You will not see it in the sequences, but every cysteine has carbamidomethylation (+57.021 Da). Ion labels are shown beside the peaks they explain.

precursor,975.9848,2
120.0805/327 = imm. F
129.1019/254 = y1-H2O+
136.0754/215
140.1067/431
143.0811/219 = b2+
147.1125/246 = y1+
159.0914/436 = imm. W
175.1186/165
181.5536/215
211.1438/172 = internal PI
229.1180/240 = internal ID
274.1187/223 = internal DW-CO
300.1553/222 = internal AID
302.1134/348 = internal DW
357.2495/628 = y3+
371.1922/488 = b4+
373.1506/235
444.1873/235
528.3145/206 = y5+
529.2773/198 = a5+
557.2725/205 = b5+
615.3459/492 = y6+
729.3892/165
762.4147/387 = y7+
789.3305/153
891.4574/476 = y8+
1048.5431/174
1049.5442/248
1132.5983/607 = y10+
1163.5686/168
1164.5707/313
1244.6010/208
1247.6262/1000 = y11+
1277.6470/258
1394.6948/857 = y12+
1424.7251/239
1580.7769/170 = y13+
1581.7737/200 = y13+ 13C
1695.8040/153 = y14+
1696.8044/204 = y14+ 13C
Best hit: AAIDWFDGK(+56.03)EFSGNPIK, probability 90%
Calculated monoisotopic mass: 1949.9523 Da
Backbone bonds with an ion: 12 of 16
Species: Homo sapiens
Observed mass: 1949.955 Da

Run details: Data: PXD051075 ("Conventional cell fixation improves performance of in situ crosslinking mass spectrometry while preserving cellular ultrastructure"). Species listed for the study: Escherichia coli and Homo sapiens. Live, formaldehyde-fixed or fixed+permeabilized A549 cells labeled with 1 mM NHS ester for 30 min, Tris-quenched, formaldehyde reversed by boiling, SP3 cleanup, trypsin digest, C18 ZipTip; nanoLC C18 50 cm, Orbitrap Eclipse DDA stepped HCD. Sample conditions: strain: A549; material: cells; treatment: no fixation; dose: 1 mM labeling reagent; time: 30 min labeling; medium: Ham's F-12K with 10% FBS. Peptides were produced with trypsin as the protease. Peptides were fragmented with HCD and the spectra were recorded on Orbitrap Eclipse.